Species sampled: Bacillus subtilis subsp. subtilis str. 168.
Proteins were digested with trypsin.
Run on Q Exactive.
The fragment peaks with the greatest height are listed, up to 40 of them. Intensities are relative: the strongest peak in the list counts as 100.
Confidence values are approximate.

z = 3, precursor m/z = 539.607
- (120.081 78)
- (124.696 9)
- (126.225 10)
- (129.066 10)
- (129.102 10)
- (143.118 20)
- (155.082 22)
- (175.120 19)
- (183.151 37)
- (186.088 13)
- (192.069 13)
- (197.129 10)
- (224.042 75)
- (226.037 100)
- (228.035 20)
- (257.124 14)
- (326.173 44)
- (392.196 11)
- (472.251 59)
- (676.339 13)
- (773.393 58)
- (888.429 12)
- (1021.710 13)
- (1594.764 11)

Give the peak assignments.
120.081  immonium F
129.066  b2
155.082  int. PG
175.120  y1
186.088  b3
197.129  int. VP
257.124  b4
326.173  int. PID
472.251  y4
676.339  y6
773.393  y7
888.429  y8

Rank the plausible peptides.
AGGAYVPIDPGFPAER, probability 99%